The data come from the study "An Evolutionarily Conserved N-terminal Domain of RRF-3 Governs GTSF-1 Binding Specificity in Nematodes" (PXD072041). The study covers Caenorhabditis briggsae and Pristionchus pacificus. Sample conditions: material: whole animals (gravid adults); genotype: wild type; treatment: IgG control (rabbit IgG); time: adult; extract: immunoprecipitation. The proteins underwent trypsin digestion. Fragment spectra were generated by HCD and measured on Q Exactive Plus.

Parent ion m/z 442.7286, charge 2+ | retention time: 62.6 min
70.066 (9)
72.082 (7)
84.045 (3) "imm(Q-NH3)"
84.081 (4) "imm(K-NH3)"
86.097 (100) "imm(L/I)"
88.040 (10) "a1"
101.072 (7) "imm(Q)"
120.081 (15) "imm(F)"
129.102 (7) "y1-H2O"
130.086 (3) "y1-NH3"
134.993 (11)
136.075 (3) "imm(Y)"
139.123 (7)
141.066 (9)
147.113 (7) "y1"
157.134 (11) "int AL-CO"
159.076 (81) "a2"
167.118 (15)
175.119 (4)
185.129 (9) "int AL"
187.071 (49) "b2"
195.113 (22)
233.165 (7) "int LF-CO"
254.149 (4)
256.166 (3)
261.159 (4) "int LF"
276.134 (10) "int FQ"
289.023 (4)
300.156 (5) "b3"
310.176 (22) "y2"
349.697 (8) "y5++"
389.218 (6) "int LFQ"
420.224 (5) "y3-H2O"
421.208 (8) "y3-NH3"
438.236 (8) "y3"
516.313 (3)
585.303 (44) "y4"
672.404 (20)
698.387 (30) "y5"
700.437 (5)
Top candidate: DALFQYK [0.99]
Chemical formula: C42H61N9O12 | Calculated mass: 883.4440 Da | Bonds covered: 5 of 6 | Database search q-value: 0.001 | Precursor neutral mass: 883.443 Da | Residues whose order the peaks leave open: D1-A2